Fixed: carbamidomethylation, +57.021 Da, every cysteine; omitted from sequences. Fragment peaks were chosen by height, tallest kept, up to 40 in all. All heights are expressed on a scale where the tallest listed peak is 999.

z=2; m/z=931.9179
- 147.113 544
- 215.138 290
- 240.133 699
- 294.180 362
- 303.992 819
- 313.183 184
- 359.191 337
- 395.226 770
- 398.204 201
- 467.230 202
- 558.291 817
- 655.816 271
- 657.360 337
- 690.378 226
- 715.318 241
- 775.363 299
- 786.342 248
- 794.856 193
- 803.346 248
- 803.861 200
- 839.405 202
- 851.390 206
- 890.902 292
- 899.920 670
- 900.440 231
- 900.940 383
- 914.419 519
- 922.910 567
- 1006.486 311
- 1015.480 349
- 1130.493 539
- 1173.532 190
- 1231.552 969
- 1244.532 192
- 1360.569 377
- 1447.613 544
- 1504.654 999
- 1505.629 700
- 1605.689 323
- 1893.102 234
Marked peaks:
147.11: y1 +K
294.18: y2 +F
395.23: y3 +T
558.29: y4 +Y
657.36: y5 +V
1015.48: y8 +NED
1130.49: y9 +D
1231.55: y10 +T
1360.57: y11 +E
1447.61: y12 +S
1504.65: y13 +G
1605.69: y14 +T
803.35: y14 2+
359.19: b4
851.39: y15-NH3 2+
240.13: b3-H2O
398.20: b5-H2O
715.32: b8-H2O
922.91: p-H2O 2+
215.14: internal LT
Top candidate: GSLTGSETDNEDVYTFK, secure
Chemical formula: C79H119N19O33
Theoretical neutral mass: 1861.8218 Da
Mass error: -0.3 ppm
Share of listed intensity explained: 60%
Protein: GRB2 associated binding protein 2 (GAB2, A0A3Q1M864)
Protein positions: 282-298
Species: Bos taurus
Stretches of unproven order: G1-L3, N10-D12

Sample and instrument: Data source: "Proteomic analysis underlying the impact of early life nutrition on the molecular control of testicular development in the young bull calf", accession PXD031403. Organism of origin: Bos taurus. Experimental condition: material: testes parenchyma. Digest: trypsin. Tandem mass spectra were obtained on Q Exactive by means of HCD fragmentation.